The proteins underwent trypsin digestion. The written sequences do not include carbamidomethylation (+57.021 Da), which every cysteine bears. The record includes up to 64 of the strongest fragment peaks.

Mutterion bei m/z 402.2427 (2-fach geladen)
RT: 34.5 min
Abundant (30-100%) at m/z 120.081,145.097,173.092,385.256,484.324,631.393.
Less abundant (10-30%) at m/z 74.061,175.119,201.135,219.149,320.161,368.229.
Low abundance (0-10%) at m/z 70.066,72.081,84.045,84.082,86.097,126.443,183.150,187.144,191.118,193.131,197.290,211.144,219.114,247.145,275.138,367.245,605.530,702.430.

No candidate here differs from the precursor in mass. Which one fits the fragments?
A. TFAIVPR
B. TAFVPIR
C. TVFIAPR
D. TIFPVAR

B fits best. Matched ions (b and y): 4 for A, 7 for B, 2 for C and 2 for D.

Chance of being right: 0.99
Peak annotations: 70.066 [P immonium]; 72.081 [V immonium]; 74.061 [a1+]; 86.097 [L/I immonium]; 120.081 [F immonium]; 145.097 [a2+]; 173.092 [b2+]; 175.119 [y1+]; 183.150 [int PI-CO]; 191.118 [int AF-CO]; 211.144 [int PI]; 219.114 [int AF]; 219.149 [int FV-CO]; 247.145 [int FV]; 320.161 [b3+]; 367.245 [y3-H2O+]; 368.229 [y3-NH3+]; 385.256 [y3+]; 484.324 [y4+]; 631.393 [y5+]; 702.430 [y6+]